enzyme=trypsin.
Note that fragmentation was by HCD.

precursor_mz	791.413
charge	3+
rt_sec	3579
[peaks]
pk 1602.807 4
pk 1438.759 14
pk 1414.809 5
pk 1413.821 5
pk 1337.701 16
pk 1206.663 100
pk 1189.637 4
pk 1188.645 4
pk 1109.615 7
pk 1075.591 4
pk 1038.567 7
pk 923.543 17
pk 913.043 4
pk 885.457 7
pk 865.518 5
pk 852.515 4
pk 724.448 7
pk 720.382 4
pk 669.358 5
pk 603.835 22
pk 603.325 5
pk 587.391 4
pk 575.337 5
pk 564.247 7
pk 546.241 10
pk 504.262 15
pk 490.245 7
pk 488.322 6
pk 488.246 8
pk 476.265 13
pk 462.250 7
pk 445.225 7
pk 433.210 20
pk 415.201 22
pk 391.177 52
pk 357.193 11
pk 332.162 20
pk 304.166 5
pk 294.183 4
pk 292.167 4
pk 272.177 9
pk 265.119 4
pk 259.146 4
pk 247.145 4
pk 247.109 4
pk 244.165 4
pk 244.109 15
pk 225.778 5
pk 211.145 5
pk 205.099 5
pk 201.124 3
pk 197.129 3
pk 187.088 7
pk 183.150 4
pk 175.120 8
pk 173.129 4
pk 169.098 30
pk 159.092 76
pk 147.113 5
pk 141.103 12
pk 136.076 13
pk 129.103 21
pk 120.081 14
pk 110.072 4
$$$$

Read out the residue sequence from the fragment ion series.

In neutral form, the 3+ precursor at m/z 791.413 has a mass of 2371.217 Da.

y ladder (C-terminus first), start = water + proton (19.018):
y1 175.120: +156.102 = R
y 488.322: +313.202 = a stretch of undetermined residues
y 587.391: +99.069 = V
y 724.448: +137.057 = H
y 852.515: +128.067 = Q
y 923.543: +71.028 = A
y 1038.567: +115.024 = D
y 1109.615: +71.048 = A
y 1206.663: +97.048 = P
y 1337.701: +131.038 = M
y 1438.759: +101.058 = T
From the end of the y ladder to the whole peptide (MH+): 933.47 = a stretch of undetermined residues

Reading from the N-terminal end, the b series starts at a proton (1.007):
b2 205.099: +204.092 = a mass that would fit F + G
b3 391.177: +186.078 = W
b4 504.262: +113.085 = L/I
b5 603.325: +99.063 = V

The complement of y 1438.759 lies 331.15 from b 603.325: a stretch of undetermined residues

That gives (204.092 Da)WLV(331.15 Da)TMPADAQHV(313.202 Da)R; these steps do not settle the rest. Any L could be I.

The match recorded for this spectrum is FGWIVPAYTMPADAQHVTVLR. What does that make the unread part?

FG weighs 204.090, for the gap of 204.092.
PAY weighs 331.153, for the gap of 331.15.
TVL weighs 313.200, for the gap of 313.202.
Its calculated mass is 2371.215 Da, and the precursor gives 2371.217.

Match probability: 0.95
Lower-ranked matches: FGWIVPAYTMPANAEHVTVLR - 0.05
Marked peaks (first sequence): y11 = 1206.663, W immonium = 159.092, b3 = 391.177, internal-PA = 169.098, y11++ = 603.835, internal-PAYT = 433.210, internal-PAY = 332.162, y8 = 923.543, y12 = 1337.701, internal-GW = 244.109, b4 = 504.262, F immonium = 120.081, y13 = 1438.759, Y immonium = 136.076, a4 = 476.265, internal-PA-CO = 141.103, internal-GWI = 357.193, y1 = 175.120, y6 = 724.448, b2-H2O = 187.088, internal-PAYTM = 564.247, y16++ = 885.457, y10 = 1109.615, y9 = 1038.567, y4 = 488.322, b2 = 205.099, b5 = 603.325, a5 = 575.337, y12++ = 669.358, H immonium = 110.072, internal-YT = 265.119, y11-NH3 = 1189.637, y5 = 587.391, internal-VT-CO = 173.129, y7 = 852.515, internal-YT-H2O = 247.109, y11-H2O = 1188.645, internal-VP = 197.129, internal-VT = 201.124